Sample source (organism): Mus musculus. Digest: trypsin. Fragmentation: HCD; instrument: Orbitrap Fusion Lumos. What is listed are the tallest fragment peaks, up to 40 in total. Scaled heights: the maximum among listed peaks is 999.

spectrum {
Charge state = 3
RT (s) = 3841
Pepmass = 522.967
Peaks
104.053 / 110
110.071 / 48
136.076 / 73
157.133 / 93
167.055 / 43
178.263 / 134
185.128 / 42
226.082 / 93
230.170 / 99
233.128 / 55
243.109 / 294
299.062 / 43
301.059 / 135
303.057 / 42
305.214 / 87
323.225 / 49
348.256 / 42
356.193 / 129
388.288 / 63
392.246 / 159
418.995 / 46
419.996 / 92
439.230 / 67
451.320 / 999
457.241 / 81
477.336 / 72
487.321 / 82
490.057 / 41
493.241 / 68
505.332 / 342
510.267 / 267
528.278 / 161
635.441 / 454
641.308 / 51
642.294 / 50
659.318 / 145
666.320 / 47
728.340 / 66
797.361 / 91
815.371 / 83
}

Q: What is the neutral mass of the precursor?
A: Neutral mass = 3 × (m/z − 1.00728) = 1565.879 Da.

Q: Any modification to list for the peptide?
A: Yes, the peptide has a TMTpro tag on K12.

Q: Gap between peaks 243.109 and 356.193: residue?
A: The residue matching the gap of 113.084 is leucine or isoleucine (L/I), residue mass 113.084.

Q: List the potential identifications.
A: NQLTAMSSVLAK(tmtpro) (confidence 99%)

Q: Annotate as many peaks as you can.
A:
* 451.320 = y1 +K(tmtpro)
* 635.441 = y3 +LA
* 243.109 = b2 +NQ
* 356.193 = b3 +L
* 457.241 = b4 +T
* 528.278 = b5 +A
* 659.318 = b6 +M
* 505.332 = y2-NH3
* 226.082 = b2-NH3
* 439.230 = b4-H2O
* 510.267 = b5-H2O
* 641.308 = b6-H2O
* 642.294 = b6-NH3
* 728.340 = b7-H2O
* 815.371 = b8-H2O
* 157.133 = int. LA-CO
* 185.128 = int. LA
* 104.053 = immonium M
* 305.214 = intact tag

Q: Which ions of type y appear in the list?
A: y1 and y3.

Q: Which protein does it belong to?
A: Eukaryotic translation initiation factor 3 subunit A (Eif3a, P23116), residues 521 to 532.